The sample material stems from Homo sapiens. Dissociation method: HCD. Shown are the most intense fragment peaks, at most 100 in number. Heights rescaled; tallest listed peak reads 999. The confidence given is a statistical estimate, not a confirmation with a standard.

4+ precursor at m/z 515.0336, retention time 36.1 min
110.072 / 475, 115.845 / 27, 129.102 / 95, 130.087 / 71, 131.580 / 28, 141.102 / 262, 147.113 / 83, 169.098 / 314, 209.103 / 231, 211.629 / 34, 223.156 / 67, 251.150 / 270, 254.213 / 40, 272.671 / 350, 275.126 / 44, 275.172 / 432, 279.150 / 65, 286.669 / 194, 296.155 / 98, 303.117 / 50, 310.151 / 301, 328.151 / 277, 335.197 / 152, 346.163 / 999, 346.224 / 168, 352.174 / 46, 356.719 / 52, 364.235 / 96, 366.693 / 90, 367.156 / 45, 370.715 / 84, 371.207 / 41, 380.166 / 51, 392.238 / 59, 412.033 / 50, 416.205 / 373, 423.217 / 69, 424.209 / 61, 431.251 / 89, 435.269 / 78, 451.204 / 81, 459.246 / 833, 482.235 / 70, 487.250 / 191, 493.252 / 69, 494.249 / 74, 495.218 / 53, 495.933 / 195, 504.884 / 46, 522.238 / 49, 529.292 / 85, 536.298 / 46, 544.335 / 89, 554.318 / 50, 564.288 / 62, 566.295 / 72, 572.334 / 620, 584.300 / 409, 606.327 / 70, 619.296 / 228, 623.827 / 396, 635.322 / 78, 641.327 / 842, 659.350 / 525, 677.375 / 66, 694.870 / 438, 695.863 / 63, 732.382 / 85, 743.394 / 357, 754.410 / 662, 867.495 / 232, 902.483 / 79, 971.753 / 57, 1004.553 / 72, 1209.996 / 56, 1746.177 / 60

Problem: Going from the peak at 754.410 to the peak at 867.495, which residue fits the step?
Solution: The peaks are 113.085 apart, matching leucine or isoleucine (L/I) with residue mass 113.084.

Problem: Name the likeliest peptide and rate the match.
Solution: AHHLLPAAGGQHLLGPPDGAK, 0.99

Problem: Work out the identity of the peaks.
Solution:
110.072	Imm-H
129.102	y1-H2O
130.087	y1-NH3
141.102	internal-PA-CO
147.113	y1
169.098	internal-PA
209.103	b2
223.156	internal-HL-CO
251.150	internal-HL
275.126	internal-HH
275.172	y3
286.669	b5++
328.151	b3-H2O
335.197	b6++
346.163	b3
364.235	internal-HLL
370.715	b7++
380.166	internal-GGQH
431.251	a4
459.246	b4
482.235	internal-PAAGGQ
487.250	y5
495.933	y16+++
544.335	a5
554.318	b5-H2O
566.295	y6-H2O
572.334	b5
584.300	y6
623.827	y13++
641.327	y7
659.350	y14++
694.870	y15++
743.394	y16++
754.410	y8
867.495	y9
1004.553	y10

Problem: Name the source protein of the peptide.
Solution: Transcription factor Sp6 (SP6, Q3SY56), residues 170 to 190.